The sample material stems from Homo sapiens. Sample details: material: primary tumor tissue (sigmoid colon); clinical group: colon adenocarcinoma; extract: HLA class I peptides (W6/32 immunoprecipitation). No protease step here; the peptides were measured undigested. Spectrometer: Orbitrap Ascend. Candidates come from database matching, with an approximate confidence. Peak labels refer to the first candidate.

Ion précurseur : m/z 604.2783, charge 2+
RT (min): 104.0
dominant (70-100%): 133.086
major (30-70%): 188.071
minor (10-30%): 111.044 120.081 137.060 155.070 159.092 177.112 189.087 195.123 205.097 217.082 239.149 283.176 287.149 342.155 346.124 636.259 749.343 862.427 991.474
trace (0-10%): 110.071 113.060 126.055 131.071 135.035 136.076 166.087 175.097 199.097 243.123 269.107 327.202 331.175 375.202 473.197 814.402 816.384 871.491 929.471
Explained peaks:
m/z 205.097: y1
m/z 342.155: y2
m/z 473.197: y3
m/z 636.259: y4
m/z 749.343: y5
m/z 862.427: y6
m/z 991.474: y7
m/z 217.082: b2
m/z 346.124: b3
m/z 189.087: a2
m/z 110.071: Imm-H
m/z 136.076: Imm-Y
m/z 159.092: Imm-W
Candidate peptides:
#1 SEELIYMHW (confidence 99%)
Modifications: none
Molecular formula: C56H78N12O16S
Calculated monoisotopic mass: 1206.5379 Da
Precursor error: +3.4 ppm
Explained intensity: 34%
Cleavages seen: 7 of 8
Protein match: Putative phospholipase B-like 2 (PLBD2, Q8NHP8)
Species: Homo sapiens
Precursor neutral mass: 1206.542 Da